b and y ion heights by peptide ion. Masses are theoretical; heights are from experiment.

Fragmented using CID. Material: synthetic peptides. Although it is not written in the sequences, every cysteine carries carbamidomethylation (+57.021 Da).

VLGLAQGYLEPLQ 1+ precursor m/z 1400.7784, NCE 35
ion 582.361: 1 (b6); ion 762.403: 1 (y6); ion 802.446: 9 (b8); ion 819.425: 6 (y7);
ion 915.530: 15 (b9); ion 947.483: 5 (y8); ion 1018.520: 3 (y9); ion 1044.572: 100 (b10);
ion 1141.625: 3 (b11); ion 1188.626: 7 (y11); ion 1254.709: 31 (b12)

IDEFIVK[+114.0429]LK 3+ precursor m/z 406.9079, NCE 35
ion 147.113: 6 (y1); ion 229.118: 12 (b2); ion 251.671: 7 (y3^2+); ion 260.197: 33 (y2);
ion 301.205: 47 (y4^2+); ion 358.161: 9 (b3); ion 431.281: 5 (y6^2+); ion 480.263: 5 (b7^2+);
ion 495.803: 13 (y7^2+); ion 502.335: 100 (y3); ion 505.229: 50 (b4); ion 553.316: 55 (y8^2+);
ion 601.403: 54 (y4); ion 618.313: 62 (b5); ion 714.487: 3 (y5); ion 717.382: 7 (b6);
ion 861.556: 1 (y6); ion 959.520: 2 (b7)

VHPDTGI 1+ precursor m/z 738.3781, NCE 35
ion 237.135: 2 (b2); ion 290.171: 5 (y3); ion 449.214: 2 (b4); ion 502.251: 100 (y5);
ion 550.262: 5 (b5); ion 607.283: 7 (b6); ion 639.310: 3 (y6)

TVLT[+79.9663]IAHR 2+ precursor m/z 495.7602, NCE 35
ion 175.119: 34 (y1); ion 201.123: 51 (b2); ion 248.653: 11 (y4^2+); ion 312.178: 36 (y2);
ion 314.207: 13 (b3); ion 339.160: 4 (y5^2+); ion 383.215: 100 (y3); ion 395.702: 98 (y6^2+);
ion 408.704: 9 (b7^2+); ion 445.236: 21 (y7^2+); ion 608.305: 11 (b5); ion 677.313: 26 (y5);
ion 679.343: 4 (b6); ion 790.397: 53 (y6); ion 816.402: 17 (b7); ion 889.466: 1 (y7)

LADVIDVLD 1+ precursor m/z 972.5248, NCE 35
ion 399.224: 6 (b4); ion 512.308: 9 (b5); ion 574.308: 3 (y5); ion 627.335: 13 (b6);
ion 726.403: 100 (b7); ion 788.404: 1 (y7); ion 839.487: 86 (b8)

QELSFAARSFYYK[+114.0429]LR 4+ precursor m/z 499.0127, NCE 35
ion 175.119: 10 (y1); ion 258.108: 3 (b2); ion 265.674: 13 (y3^2+); ion 288.203: 87 (y2);
ion 335.184: 2 (y6^3+); ion 347.206: 51 (y4^2+); ion 364.194: 3 (y7^3+); ion 371.193: 2 (b3);
ion 416.228: 5 (y8^3+); ion 428.737: 16 (y5^2+); ion 439.907: 18 (y9^3+); ion 452.238: 4 (b8^2+);
ion 458.225: 4 (b4); ion 463.586: 67 (y10^3+); ion 512.609: 51 (y11^3+); ion 530.341: 97 (y3);
ion 541.619: 56 (y12^3+); ion 545.788: 3 (y7^2+); ion 569.288: 43 (b10^2+); ion 579.314: 80 (y13^3+);
ion 605.293: 6 (b5); ion 606.977: 8 (b14^3+); ion 623.838: 29 (y8^2+); ion 650.820: 45 (b11^2+);
ion 659.357: 100 (y9^2+); ion 676.330: 5 (b6); ion 693.404: 40 (y4); ion 694.875: 61 (y10^2+);
ion 732.351: 38 (b12^2+); ion 768.410: 9 (y11^2+); ion 811.926: 4 (y12^2+); ion 856.468: 5 (y5);
ion 868.468: 1 (y13^2+)

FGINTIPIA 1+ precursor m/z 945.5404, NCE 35
ion 318.181: 2 (b3); ion 413.276: 1 (y4); ion 432.224: 4 (b4); ion 514.324: 6 (y5);
ion 533.272: 4 (b5); ion 628.366: 100 (y6); ion 646.356: 58 (b6); ion 743.409: 1 (b7);
ion 856.493: 8 (b8)